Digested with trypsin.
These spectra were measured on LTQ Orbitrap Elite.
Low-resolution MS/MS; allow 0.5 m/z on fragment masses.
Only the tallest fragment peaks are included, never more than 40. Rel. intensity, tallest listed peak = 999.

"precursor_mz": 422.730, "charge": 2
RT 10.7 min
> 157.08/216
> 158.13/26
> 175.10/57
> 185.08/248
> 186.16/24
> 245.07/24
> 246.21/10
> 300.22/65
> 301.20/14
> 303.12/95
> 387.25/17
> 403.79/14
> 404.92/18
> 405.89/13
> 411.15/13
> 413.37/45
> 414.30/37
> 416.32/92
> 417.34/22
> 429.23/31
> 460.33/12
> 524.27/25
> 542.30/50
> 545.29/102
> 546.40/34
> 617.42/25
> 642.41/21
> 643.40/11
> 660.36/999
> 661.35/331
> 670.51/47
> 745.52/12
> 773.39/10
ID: ALDELQR
Match probability: 0.99
Chemical formula: C35H61N11O13
Monoisotopic mass: 843.4450 Da
Cleavages seen: 5 of 6
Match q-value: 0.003
Measured neutral mass: 843.445 Da
Order not shown by the fragments: A1-L2
Assigned peaks:
157.08 → y1-H2O or a2
175.10 → y1
185.08 → b2
300.22 → b3
303.12 → y2
416.32 → y3
417.34 → y3 M+1
429.23 → b4
524.27 → b5-H2O
542.30 → b5
545.29 → y4
546.40 → y4 M+1
660.36 → y5
661.35 → y5 M+1
670.51 → b6